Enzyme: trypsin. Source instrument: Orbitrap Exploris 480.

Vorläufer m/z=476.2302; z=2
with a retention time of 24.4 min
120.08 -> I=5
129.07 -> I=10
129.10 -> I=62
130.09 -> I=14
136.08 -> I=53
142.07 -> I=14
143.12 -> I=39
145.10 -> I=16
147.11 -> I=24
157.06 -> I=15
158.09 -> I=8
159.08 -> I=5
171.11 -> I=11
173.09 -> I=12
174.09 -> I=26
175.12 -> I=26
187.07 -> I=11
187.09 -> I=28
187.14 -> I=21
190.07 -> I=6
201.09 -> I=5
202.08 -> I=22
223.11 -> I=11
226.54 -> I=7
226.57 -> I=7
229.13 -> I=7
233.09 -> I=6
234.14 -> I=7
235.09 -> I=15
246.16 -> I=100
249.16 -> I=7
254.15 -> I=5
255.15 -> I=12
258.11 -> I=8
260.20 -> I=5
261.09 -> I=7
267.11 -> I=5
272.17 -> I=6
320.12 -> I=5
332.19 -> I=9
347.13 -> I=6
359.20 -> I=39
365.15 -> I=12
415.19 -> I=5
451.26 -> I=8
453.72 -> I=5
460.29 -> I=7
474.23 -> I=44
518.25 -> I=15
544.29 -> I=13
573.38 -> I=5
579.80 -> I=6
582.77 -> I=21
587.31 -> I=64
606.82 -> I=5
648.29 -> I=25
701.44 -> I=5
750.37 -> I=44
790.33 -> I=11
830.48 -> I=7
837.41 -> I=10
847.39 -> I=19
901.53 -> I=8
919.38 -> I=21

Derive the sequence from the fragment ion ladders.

The precursor has m/z 476.2302 and charge 2+, which gives a neutral mass of 950.446 Da.

Stepping through the y ions from the C-terminus, beginning from water plus a proton (19.018):
y1 175.12: +156.10 = R
y2 272.17: +97.05 = P
y3 359.20: +87.03 = S
y4 474.23: +115.03 = D
y5 587.31: +113.08 = L/I
y6 750.37: +163.06 = Y
y7 837.41: +87.04 = S
MH+ - last y ion: 114.04 = N

b-ion ladder, read starting at the N-terminus, from a single proton (1.007):
b2 202.08: +201.07 = perhaps N + S (order unknown)
b3 365.15: +163.07 = Y

Match = NSYIDSPR, mass (calc.) = 950.446 Da. Telling L from I takes more than these masses.

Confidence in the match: 99%
Assigned peaks: 136.08 imm. Y; 158.09 y1-NH3; 174.09 a2; 175.12 y1; 202.08 b2; 255.15 y2-NH3; 272.17 y2; 359.20 y3; 365.15 b3; 474.23 y4; 587.31 y5; 750.37 y6; 837.41 y7